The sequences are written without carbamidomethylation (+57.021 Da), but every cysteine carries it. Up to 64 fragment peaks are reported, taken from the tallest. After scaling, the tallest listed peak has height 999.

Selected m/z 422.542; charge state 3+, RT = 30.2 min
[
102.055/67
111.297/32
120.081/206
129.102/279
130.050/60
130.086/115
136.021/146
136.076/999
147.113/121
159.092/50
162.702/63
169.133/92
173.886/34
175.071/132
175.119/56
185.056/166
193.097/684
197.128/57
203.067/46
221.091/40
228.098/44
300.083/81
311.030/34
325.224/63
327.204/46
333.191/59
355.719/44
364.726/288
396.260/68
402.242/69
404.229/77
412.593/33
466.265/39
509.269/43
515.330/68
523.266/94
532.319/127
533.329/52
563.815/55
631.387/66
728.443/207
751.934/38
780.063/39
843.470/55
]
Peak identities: 147.11 [y(1) +K]; 333.19 [y(2) +W]; 404.23 [y(3) +A]; 532.32 [y(4) +K]; 631.39 [y(5) +V]; 728.44 [y(6) +P]; 364.73 [y(6) 2+]; 843.47 [y(7) +D]; 523.27 [y(9) 2+ +DS]; 221.09 [b(2) +GY]; 129.10 [y(1)-H2O]; 130.09 [y(1)-NH3]; 193.10 [a(2)]; 169.13 [internal-PV-CO]; 175.07 [internal-DS-CO]; 185.06 [internal-DS-H2O]; 197.13 [internal-PV]; 203.07 [internal-DS]; 325.22 [internal-PVK]; 396.26 [internal-PVKA]; 136.08 [immonium Y]; 159.09 [immonium W]
Candidate: GYDSDPVKAWK 99%
Modifications: none; Backbone bonds with an ion: 8 of 10; Protein: DNA topoisomerase 2-alpha (TOP2A, P11388); Measured neutral mass: 1264.604 Da; Residues the ladder does not order: G1-Y2, D3-S4

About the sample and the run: Sampled organism(s): Homo sapiens. Proteolysis was carried out with trypsin. Instrument used: Orbitrap Exploris 240. Fragmentation used: HCD.